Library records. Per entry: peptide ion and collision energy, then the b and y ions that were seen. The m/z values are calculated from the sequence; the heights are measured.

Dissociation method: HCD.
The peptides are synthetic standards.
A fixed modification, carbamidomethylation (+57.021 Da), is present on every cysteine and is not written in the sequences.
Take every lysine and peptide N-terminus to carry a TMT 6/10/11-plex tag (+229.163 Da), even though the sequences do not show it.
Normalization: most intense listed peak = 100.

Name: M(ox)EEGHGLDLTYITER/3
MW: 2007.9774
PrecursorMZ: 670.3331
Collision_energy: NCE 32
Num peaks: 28
175.119 21 y1
304.162 3 y2
377.206 1 b1
405.209 14 y3
415.189 54 b5 2+
443.700 84 b6 2+
500.242 20 b7 2+
506.248 4 b2
518.293 22 y4
557.755 100 b8 2+
614.297 16 b9 2+
635.291 12 b3
659.344 11 y11 2+
664.821 7 b10 2+
681.357 45 y5
687.854 7 y12 2+
692.312 34 b4
746.353 3 b11 2+
752.376 2 y13 2+
782.404 66 y6
802.895 1 b12 2+
829.371 5 b5
886.393 3 b6
895.488 48 y7
1010.515 67 y8
1123.599 22 y9
1180.621 59 y10
1374.701 1 y12

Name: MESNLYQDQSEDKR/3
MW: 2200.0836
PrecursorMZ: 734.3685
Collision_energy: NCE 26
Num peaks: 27
175.119 6 y1
266.692 100 y2 2+
324.206 8 y3 2+
361.211 5 b1
388.727 1 y4 2+
432.243 3 y5 2+
490.253 7 b2
496.272 57 y6 2+
532.377 5 y2
553.786 2 y7 2+
577.285 2 b3
617.815 2 y8 2+
691.328 8 b4
699.347 3 y9 2+
755.889 2 y10 2+
776.446 1 y4
804.412 13 b5
812.910 2 y11 2+
856.426 7 y12 2+
920.947 7 y13 2+
967.476 5 b6
991.537 2 y6
1013.993 6 b13 2+
1095.534 2 b7
1106.564 1 y7
1210.561 19 b8
1669.721 9 b12

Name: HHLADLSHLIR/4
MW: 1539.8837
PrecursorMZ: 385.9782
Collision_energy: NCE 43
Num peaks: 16
175.119 65 y1
184.118 3 b1 2+
252.648 26 b2 2+
269.677 13 y4 2+
288.203 29 y2
309.190 13 b3 2+
313.193 3 y5 2+
344.708 6 b4 2+
367.229 100 b1
401.287 48 y3
402.222 23 b5 2+
504.288 45 b2
538.346 13 y4
625.378 13 y5
738.462 6 y6
803.436 3 b5

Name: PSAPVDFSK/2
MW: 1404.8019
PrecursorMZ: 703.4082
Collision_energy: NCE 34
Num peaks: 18
327.223 2 b1
376.276 33 y1
414.255 57 b2
461.266 3 y6 2+
463.308 25 y2
485.292 94 b3
496.784 1 y7 2+
582.345 3 b4
610.376 100 y3
681.413 12 b5
725.403 24 y4
796.440 65 b6
824.472 4 y5
921.524 69 y6
943.509 5 b7
992.561 11 y7
1030.541 4 b8
1079.593 7 y8

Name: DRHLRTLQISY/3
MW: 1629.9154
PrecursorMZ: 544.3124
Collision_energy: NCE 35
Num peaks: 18
182.081 77 y1
251.153 19 b2 2+
269.113 61 y2
319.682 2 b3 2+
345.197 24 b1
376.224 1 b4 2+
382.197 1 y3
454.275 9 b5 2+
501.298 6 b2
504.799 2 b6 2+
561.341 26 b7 2+
625.370 100 b8 2+
638.357 1 b3
643.870 8 y10 2+
681.912 16 b9 2+
725.428 14 b10 2+
993.573 2 y8
1130.632 3 y9

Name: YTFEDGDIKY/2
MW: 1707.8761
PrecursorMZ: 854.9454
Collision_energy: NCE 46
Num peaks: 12
393.234 100 b1
494.281 66 b2
539.339 43 y2
641.350 22 b3
652.423 34 y3
767.450 3 y4
770.392 15 b4
824.472 10 y5
885.419 31 b5
939.498 3 y6
942.441 4 b6
1057.468 39 b7